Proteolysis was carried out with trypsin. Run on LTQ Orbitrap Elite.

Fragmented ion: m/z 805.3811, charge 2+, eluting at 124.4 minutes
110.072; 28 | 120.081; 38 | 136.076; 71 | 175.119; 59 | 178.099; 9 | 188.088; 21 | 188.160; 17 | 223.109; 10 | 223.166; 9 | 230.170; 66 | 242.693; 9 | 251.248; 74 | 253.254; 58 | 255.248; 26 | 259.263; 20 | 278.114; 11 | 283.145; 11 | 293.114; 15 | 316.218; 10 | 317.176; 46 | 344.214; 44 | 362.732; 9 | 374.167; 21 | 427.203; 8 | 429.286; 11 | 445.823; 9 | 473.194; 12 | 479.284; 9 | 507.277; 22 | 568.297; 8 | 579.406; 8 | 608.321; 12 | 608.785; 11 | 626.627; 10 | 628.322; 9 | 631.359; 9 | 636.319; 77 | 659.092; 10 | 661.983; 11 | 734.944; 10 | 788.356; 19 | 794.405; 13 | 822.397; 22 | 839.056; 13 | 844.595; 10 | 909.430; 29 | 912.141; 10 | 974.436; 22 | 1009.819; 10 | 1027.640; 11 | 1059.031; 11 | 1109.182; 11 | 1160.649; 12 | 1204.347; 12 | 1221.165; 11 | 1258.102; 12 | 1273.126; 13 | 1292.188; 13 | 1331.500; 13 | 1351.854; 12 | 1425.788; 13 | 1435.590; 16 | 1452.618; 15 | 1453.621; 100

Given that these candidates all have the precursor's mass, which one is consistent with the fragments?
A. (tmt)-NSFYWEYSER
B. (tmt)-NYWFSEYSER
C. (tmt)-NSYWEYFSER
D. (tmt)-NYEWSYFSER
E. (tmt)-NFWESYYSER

D, which is (tmt)-NYEWSYFSER. Looking at matched b and y ions, we get 2 for A, 3 for B, 3 for C, 8 for D and 2 for E.

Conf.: 99%
Peak identities: 636.319 is b3+, 136.076 is imm(Y), 230.170 is intact tag, 175.119 is y1+, 344.214 is b1+, 120.081 is imm(F), 909.430 is b5+, 822.397 is b4+, 507.277 is b2+, 974.436 is y7+, 374.167 is y3-NH3+, 788.356 is y6+, 794.405 is a4+, 608.321 is a3+, 316.218 is a1+, 479.284 is a2+